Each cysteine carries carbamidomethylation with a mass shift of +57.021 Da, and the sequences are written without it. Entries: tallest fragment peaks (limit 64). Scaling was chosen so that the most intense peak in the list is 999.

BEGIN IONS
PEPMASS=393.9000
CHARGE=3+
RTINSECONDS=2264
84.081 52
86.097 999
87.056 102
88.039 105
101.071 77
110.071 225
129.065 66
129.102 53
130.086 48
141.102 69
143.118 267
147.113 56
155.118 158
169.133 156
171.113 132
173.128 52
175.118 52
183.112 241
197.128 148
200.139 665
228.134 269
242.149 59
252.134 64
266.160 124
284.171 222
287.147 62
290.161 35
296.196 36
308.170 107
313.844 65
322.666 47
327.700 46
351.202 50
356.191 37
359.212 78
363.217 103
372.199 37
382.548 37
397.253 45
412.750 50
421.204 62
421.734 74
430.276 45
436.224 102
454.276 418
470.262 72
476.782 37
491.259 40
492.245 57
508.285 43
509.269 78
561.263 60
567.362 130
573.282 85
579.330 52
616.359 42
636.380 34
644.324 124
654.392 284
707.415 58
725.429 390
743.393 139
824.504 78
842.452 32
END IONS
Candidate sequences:
1. NLGAVASLGLHK | very strong
Modified residues: none; Calculated mass: 1178.6772 Da; Error: +0.9 ppm; Intensity explained: 68%; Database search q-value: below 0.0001; Source protein: NADH dehydrogenase (RAM_42040, A0A9R0UDH5); Location: 364-375; Protein's organism: Amycolatopsis mediterranei
Labelled peaks:
m/z 147.113: y(1) +K
m/z 284.171: y(2) +H
m/z 397.253: y(3) +L
m/z 454.276: y(4) +G
m/z 567.362: y(5) +L
m/z 654.392: y(6) +S
m/z 327.700: y(6)^2+
m/z 725.429: y(7) +A
m/z 363.217: y(7)^2+
m/z 824.504: y(8) +V
m/z 412.750: y(8)^2+
m/z 476.782: y(10)^2+ +GA
m/z 228.134: b(2) +NL
m/z 356.191: b(4) +GA
m/z 129.102: y(1)-H2O
m/z 130.086: y(1)-NH3
m/z 266.160: y(2)-H2O
m/z 636.380: y(6)-H2O
m/z 707.415: y(7)-H2O
m/z 508.285: b(6)-H2O
m/z 509.269: b(6)-NH3
m/z 87.056: a(1)
m/z 200.139: a(2)
m/z 101.071: GA-CO internal
m/z 129.065: GA internal
m/z 143.118: LG-CO internal
m/z 171.113: LG internal
m/z 242.149: LGA internal
m/z 308.170: GLH internal
m/z 84.081: Imm-K-NH3
m/z 86.097: Imm-L/I
m/z 110.071: Imm-H

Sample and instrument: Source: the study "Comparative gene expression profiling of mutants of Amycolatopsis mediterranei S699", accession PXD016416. Sampled organism(s): Amycolatopsis mediterranei S699. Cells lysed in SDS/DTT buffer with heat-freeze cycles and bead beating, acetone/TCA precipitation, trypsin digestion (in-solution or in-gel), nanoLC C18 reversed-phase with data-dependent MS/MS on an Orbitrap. Sample conditions: material: cells. Enzyme: trypsin. Which instrument? Q Exactive.